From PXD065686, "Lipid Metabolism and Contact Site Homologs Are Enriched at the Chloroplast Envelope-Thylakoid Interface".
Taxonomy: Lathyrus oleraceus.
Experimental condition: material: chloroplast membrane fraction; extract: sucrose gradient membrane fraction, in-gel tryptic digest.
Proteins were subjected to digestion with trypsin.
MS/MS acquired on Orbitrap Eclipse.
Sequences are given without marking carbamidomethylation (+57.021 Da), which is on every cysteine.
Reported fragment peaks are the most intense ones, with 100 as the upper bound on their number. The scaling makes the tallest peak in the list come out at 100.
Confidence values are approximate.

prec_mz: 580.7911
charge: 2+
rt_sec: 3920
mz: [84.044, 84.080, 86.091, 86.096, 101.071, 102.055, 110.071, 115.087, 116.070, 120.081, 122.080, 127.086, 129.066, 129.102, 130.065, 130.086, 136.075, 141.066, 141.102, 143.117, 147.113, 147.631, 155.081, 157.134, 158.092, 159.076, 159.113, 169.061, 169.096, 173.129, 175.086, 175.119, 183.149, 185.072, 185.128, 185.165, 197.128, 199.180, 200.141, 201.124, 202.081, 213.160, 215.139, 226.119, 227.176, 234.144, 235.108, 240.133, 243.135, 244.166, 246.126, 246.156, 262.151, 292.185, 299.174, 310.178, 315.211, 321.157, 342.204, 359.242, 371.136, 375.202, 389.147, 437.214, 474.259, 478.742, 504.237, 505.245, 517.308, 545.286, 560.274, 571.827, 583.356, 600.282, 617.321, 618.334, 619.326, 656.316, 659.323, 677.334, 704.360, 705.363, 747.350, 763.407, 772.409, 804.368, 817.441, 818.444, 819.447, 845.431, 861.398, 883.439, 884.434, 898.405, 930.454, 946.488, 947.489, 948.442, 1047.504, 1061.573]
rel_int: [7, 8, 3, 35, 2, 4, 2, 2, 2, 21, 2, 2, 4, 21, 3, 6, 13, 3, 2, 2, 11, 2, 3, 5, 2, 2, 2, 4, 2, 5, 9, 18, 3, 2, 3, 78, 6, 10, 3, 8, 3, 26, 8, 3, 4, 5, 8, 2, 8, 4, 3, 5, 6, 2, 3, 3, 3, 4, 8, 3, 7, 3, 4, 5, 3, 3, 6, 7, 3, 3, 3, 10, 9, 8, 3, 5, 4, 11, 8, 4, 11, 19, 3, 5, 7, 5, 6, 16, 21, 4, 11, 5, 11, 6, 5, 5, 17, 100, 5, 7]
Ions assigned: 175.119 = y(1)+ +R, 437.214 = y(3)+ +FD, 600.282 = y(4)+ +Y, 747.350 = y(5)+ +F, 804.368 = y(6)+ +G, 861.398 = y(7)+ +G, 1047.504 = y(9)+ +VS, 213.160 = b(2)+ +LV, 158.092 = y(1)-NH3+, 185.165 = a(2)+, 202.081 = internal SGG, 86.096 = immonium L/I, 120.081 = immonium F, 136.075 = immonium Y
Candidates, best first:
1) LVSGGFYFDR (prob. 99%)
PTMs: none | Molecular formula: C55H77N13O15 | Calculated monoisotopic mass: 1159.5662 Da | Mass error: +1.2 ppm | Cleavages seen: 8 of 9 | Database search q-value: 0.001 | From protein: Dehydrogenase/reductase SDR family member 12 (KIW84_012641, A0A9D5BI89) | Residues: 299-308 | Neutral mass: 1159.568 Da | Stretches of unproven order: F8-D9